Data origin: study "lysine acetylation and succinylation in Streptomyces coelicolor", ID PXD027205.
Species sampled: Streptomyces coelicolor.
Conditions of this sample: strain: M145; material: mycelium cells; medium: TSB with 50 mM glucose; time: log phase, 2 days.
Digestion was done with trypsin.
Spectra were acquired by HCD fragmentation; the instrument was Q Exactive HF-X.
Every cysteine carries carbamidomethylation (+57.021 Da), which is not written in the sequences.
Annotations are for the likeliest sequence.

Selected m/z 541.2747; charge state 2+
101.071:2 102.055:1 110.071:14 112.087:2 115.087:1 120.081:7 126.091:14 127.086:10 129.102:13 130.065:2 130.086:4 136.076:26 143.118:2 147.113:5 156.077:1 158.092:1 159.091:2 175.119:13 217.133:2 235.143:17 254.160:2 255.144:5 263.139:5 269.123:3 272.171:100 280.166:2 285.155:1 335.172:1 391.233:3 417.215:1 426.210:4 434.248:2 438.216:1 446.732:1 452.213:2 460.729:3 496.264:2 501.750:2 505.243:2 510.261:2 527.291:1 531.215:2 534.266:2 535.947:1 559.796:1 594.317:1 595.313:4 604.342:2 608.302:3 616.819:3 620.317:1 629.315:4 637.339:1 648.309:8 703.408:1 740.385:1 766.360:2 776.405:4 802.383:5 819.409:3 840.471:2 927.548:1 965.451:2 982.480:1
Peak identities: y1 +R (175.119), y2 +P (272.171), y4 +FD (534.266), y5 +N (648.309), y6 +K(+43.01) (819.409), y7 +Y (982.480), b2 +VY (263.139), y1-NH3 (158.092), y2-H2O (254.160), y2-NH3 (255.144), y6-NH3 (802.383), y7-NH3 (965.451), b3-NH3 (417.215), a2 (235.143), internal-YK(+43.01) (335.172), immonium R-NH3 (112.087), immonium F (120.081), immonium Y (136.076)
Best match: VYK(+43.01)NFDPR
Probability correct: 0.90
Alternative assignments: nothing close
Formula: C49H72N14O14
Calculated mass: 1080.5352 Da
Backbone bonds with an ion: 6 of 7
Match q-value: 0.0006
Source protein: Citrate synthase (citA, Q9R339)
Order taken from the database: F5-D6